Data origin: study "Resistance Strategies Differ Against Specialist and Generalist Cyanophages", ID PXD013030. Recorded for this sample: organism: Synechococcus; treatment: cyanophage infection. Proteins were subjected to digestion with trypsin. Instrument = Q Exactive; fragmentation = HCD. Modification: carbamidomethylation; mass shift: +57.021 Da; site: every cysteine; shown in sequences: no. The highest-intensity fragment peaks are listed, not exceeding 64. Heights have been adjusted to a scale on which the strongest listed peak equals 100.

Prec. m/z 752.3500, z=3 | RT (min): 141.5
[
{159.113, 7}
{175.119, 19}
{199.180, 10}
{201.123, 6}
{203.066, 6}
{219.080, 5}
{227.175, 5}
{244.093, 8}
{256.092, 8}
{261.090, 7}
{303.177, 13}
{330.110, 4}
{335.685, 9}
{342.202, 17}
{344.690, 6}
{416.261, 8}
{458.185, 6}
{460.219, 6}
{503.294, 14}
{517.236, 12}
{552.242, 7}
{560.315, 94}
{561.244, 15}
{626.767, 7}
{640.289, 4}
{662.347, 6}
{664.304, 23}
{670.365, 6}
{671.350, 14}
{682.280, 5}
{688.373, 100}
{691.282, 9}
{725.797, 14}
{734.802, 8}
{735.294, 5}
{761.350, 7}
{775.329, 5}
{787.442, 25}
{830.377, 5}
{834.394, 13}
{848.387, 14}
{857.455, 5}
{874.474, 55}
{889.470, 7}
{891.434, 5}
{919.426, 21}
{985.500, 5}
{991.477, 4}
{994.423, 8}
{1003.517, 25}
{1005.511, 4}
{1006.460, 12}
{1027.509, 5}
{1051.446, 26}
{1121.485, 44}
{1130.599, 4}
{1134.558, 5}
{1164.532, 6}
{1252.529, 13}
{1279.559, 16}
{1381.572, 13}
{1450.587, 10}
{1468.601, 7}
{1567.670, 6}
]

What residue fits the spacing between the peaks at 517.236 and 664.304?
A residue mass of 147.068, that of phenylalanine (F), matches the observed gap of 147.068.

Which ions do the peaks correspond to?
175.12 -> y1, 201.12 -> int. SI, 203.07 -> b2, 256.09 -> b3-H2O, 261.09 -> int. ME, 303.18 -> y2, 335.69 -> y6-H2O^2+, 344.69 -> y6^2+, 416.26 -> y3, 458.19 -> int. PSASD, 460.22 -> b9^2+, 503.29 -> y4, 517.24 -> b5, 552.24 -> b11-H2O^2+, 560.32 -> y5, 561.24 -> b11^2+, 626.77 -> b12^2+, 664.30 -> b6, 670.37 -> y6-H2O, 671.35 -> y6-NH3, 682.28 -> b13-H2O^2+, 688.37 -> y6, 691.28 -> b13^2+, 725.80 -> b14-H2O^2+, 734.80 -> b14^2+, 761.35 -> b7, 775.33 -> b15-H2O^2+, 787.44 -> y7, 830.38 -> b8-H2O, 848.39 -> b8, 857.46 -> y8-NH3, 874.47 -> y8, 891.43 -> a9, 919.43 -> b9, 985.50 -> y9-H2O, 991.48 -> y18^2+, 1003.52 -> y9, 1006.46 -> b10, 1121.49 -> b11, 1134.56 -> y10, 1252.53 -> b12, 1381.57 -> b13, 1450.59 -> b14-H2O, 1468.60 -> b14, 1567.67 -> b15

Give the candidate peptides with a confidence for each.
DSASRFPSASDMESVQGSIQR 99%

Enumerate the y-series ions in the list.
y1, y2, y3, y4, y5, y6, y7, y8, y9, y10 and y18.